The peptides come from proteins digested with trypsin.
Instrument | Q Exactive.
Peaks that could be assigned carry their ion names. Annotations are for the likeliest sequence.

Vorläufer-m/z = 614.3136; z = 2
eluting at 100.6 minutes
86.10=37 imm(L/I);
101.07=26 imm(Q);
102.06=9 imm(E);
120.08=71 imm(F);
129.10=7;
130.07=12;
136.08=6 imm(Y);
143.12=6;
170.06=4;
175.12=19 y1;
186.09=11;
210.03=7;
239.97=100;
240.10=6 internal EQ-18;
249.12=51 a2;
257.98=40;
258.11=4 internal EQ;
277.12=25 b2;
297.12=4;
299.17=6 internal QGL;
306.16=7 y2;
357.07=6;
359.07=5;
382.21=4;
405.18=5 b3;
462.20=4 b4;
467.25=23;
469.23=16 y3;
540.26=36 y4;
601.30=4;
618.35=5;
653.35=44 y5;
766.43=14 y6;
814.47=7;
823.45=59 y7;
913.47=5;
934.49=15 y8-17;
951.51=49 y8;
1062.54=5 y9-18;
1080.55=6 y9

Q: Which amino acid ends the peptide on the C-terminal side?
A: R, that is, arginine.

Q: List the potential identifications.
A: FEQGLLAYMR - high

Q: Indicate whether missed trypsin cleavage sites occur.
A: No site was missed.